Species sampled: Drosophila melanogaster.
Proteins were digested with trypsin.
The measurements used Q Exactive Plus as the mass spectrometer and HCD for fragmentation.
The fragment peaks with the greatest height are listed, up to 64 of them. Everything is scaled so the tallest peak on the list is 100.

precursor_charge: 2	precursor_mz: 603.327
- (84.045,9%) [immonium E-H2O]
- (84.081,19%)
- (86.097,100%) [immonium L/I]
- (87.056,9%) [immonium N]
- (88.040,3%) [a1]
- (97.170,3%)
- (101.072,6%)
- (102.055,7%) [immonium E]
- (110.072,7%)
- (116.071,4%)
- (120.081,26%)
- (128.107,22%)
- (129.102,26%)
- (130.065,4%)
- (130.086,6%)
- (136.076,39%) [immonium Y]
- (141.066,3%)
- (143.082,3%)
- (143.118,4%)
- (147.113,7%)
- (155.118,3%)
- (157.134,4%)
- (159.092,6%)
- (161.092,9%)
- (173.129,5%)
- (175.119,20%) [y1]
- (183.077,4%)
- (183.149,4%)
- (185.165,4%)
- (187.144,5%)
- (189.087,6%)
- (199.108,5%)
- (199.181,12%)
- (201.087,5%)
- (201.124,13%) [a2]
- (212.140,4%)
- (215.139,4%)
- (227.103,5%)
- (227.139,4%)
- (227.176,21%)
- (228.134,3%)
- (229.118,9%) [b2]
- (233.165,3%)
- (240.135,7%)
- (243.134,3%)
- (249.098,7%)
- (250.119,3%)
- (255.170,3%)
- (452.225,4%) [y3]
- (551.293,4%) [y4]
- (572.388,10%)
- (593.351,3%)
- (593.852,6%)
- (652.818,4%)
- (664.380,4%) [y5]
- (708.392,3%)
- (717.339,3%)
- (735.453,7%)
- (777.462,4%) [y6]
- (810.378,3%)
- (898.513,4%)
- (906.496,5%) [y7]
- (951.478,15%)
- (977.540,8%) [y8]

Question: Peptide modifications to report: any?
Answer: Nope.

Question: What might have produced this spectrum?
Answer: {"DIAELLVYNR": "secure, 99%"}

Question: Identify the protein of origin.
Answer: Bifunctional heparan sulfate N-deacetylase/N-sulfotransferase (sfl, Q9V3L1), residues 258 to 267.

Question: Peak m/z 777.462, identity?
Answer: What appears at m/z 777.462 is y6, namely the last 6 residues (LLVYNR), charge 1+.

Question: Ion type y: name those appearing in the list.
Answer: y1, y3, y4, y5, y6, y7 and y8.

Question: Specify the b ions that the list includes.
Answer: b2.